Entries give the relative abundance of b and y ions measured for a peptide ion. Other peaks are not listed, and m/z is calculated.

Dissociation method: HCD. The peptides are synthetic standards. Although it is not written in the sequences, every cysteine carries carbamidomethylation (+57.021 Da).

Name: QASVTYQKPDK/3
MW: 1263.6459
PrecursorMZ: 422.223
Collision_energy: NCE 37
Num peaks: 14
147.113 24 y(1)
200.103 3 b(2)
262.140 28 y(2)
287.135 1 b(3)
359.193 100 y(3)
389.708 8 y(6)^2
440.232 10 y(7)^2
487.287 27 y(4)
489.766 1 y(8)^2
615.346 19 y(5)
650.314 1 b(6)
778.409 17 y(6)
879.457 20 y(7)
978.525 1 y(8)

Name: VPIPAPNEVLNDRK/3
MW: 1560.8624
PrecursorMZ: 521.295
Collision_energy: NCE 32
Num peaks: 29
147.113 1 y(1)
152.111 1 y(2)^2
197.128 28 b(2)
266.646 1 y(4)^2
303.214 8 y(2)
310.213 5 b(3)
323.188 2 y(5)^2
372.722 1 y(6)^2
407.265 1 b(4)
437.243 1 y(7)^2
478.302 5 b(5)
494.265 2 y(8)^2
532.284 12 y(4)
542.791 93 y(9)^2
575.355 1 b(6)
578.309 16 y(10)^2
626.836 100 y(11)^2
645.368 23 y(5)
683.378 12 y(12)^2
689.398 4 b(7)
731.904 2 y(13)^2
744.436 9 y(6)
818.441 7 b(8)
873.479 5 y(7)
917.509 1 b(9)
987.522 4 y(8)
1084.575 18 y(9)
1155.612 3 y(10)
1252.664 3 y(11)

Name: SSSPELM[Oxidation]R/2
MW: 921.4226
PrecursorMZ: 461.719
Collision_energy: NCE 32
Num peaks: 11
175.071 16 b(2)
175.119 31 y(1)
322.154 10 y(2)
331.171 100 y(5)^2
359.156 2 b(4)
374.687 9 y(6)^2
435.238 29 y(3)
564.281 31 y(4)
661.334 55 y(5)
748.366 17 y(6)
835.398 1 y(7)

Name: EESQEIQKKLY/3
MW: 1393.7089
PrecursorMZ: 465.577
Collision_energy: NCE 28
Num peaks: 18
182.081 12 y(1)
259.092 3 b(2)
276.181 2 y(4)^2
295.165 7 y(2)
340.211 3 y(5)^2
396.753 12 y(6)^2
423.260 4 y(3)
461.274 32 y(7)^2
474.183 1 b(4)
525.303 17 y(8)^2
551.355 3 y(4)
568.819 100 y(9)^2
603.226 1 b(5)
607.325 3 b(10)^2
633.340 7 y(10)^2
679.414 8 y(5)
792.498 4 y(6)
921.540 5 y(7)

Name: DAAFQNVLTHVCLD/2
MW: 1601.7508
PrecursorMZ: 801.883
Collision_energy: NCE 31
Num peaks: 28
134.045 2 y(1)
187.071 78 b(2)
247.129 16 y(2)
258.108 100 b(3)
405.177 15 b(4)
407.159 12 y(3)
506.228 3 y(4)
533.235 5 b(5)
549.272 2 b(10)^2
598.807 1 b(11)^2
599.798 1 y(10)^2
643.287 25 y(5)
647.278 4 b(6)
673.332 1 y(11)^2
678.822 1 b(12)^2
744.334 20 y(6)
746.347 11 b(7)
857.419 25 y(7)
859.431 3 b(8)
956.487 9 y(8)
960.479 1 b(9)
1070.530 19 y(9)
1097.537 4 b(10)
1196.606 5 b(11)
1198.589 9 y(10)
1345.657 7 y(11)
1356.636 6 b(12)
1416.694 1 y(12)

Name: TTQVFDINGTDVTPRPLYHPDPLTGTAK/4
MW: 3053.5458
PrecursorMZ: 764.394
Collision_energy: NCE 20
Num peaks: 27
147.113 1 y(1)
203.103 12 b(2)
331.161 23 b(3)
430.230 29 b(4)
450.245 6 y(9)^2
577.298 8 b(5)
687.404 5 y(7)
692.325 7 b(6)
693.701 5 y(19)^3
705.375 6 y(13)^2
712.708 11 y(20)^3
750.722 32 y(21)^3
751.715 10 b(20)^3
788.417 16 y(22)^3
805.409 7 b(7)
826.759 42 y(23)^3
831.952 8 y(15)^2
875.782 100 y(24)^3
882.476 4 y(16)^2
899.483 7 y(9)
908.805 46 y(25)^3
932.010 3 y(17)^2
946.475 14 b(26)^3
951.491 13 y(26)^3
989.523 7 y(18)^2
1068.558 6 y(20)^2
1125.579 5 y(21)^2

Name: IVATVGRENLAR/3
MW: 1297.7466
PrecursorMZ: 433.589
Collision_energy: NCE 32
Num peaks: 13
175.119 21 y(1)
213.160 8 b(2)
246.156 1 y(2)
284.197 1 b(3)
359.240 1 y(3)
408.228 4 y(7)^2
457.762 4 y(8)^2
473.283 2 y(4)
508.286 13 y(9)^2
543.804 100 y(10)^2
593.339 32 y(11)^2
602.326 2 y(5)
940.521 1 b(9)

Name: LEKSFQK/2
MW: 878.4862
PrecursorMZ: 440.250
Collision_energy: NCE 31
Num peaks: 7
147.113 100 y(1)
243.134 29 b(2)
319.187 20 y(5)^2
422.240 26 y(3)
509.272 49 y(4)
637.367 86 y(5)
766.409 52 y(6)